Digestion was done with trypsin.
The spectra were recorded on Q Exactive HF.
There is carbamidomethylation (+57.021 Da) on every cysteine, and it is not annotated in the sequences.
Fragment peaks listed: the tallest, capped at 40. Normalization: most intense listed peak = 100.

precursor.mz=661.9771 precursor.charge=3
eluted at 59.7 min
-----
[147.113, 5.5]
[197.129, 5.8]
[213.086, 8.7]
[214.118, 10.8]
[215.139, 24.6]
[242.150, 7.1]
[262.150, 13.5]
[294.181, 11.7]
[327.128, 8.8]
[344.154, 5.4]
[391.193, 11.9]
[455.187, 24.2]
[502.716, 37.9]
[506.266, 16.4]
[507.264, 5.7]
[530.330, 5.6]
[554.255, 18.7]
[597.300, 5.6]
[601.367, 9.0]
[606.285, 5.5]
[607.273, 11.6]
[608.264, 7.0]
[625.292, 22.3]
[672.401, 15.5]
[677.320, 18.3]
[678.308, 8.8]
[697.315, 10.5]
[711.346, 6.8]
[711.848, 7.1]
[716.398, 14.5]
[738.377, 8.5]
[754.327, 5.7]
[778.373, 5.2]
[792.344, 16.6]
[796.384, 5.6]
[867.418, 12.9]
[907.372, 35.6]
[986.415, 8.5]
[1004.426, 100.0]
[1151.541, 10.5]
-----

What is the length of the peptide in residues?
Length: 19 residues.

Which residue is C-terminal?
Arginine (R)

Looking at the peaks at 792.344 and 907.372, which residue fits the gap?
Taking the difference yields 115.028, in agreement with asparagine (N) with deamidation, residue mass 115.027.

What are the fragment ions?
213.086 = internal PD; 215.139 = a2; 262.150 = y2; 327.128 = internal PDGG; 391.193 = y3; 455.187 = internal PDGGQ; 502.716 = y9^2+; 554.255 = internal PDGGQV; 606.285 = y5; 677.320 = y6; 697.315 = b7; 778.373 = b8-H2O; 792.344 = y7; 796.384 = b8; 867.418 = b9; 907.372 = y8; 986.415 = y9-H2O; 1004.426 = y9

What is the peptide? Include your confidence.
EIPDGGQVAIPN(deam)DATNESR (prob. 0.99)

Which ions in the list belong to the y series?
y2, y3, y5, y6, y7, y8 and y9.

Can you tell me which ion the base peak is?
The peak at m/z 1004.426 is assigned to y9, which represents the last 9 residues (PNDATNESR), charge 1+.

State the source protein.
Lipoprotein (IGS65_008920, A0AAX1K2N1), residues 132 to 150.